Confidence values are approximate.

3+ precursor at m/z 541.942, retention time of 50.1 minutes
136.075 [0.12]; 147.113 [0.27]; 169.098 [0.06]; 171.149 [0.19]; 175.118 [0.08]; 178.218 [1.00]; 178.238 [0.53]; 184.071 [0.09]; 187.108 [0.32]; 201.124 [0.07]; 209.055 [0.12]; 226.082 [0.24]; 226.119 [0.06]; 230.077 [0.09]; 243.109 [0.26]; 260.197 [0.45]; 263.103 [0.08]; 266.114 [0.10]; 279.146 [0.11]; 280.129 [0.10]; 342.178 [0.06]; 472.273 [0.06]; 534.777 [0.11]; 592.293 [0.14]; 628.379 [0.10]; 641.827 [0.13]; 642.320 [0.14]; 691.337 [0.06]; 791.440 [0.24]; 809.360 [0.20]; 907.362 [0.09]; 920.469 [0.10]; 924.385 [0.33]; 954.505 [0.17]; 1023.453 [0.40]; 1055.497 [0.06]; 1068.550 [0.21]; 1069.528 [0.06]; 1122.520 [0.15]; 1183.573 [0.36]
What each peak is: 147.113 = y1 +K, 260.197 = y2 +L, 472.273 = y4 +PD, 628.379 = y5 +R, 791.440 = y6 +Y, 954.505 = y7 +Y, 1068.550 = y8 +N, 534.777 = y8++, 1183.573 = y9 +D, 592.293 = y9++, 641.827 = y10++ +V, 243.109 = b2 +NQ, 342.178 = b3 +V, 226.082 = b2-NH3, 136.075 = imm. Y
Peptide matches: {"NQVVDNYYRPDLK": "secure"}
Mods: none
Elemental formula: C72H110N20O23
Matched intensity: 39%
Cleavages seen: 10 of 12
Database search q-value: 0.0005
Cleavage: one end was not made by the enzyme

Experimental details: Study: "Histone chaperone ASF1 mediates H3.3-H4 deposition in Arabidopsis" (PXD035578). Source organism: Arabidopsis thaliana. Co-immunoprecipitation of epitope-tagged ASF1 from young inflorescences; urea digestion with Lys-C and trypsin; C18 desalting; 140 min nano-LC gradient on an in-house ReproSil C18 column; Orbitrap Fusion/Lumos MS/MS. Recorded for this sample: strain: Col-0; method: IP-MS, 140 min gradient, Orbitrap. Enzymatic digestion was performed using trypsin. Precursor fragmentation: HCD.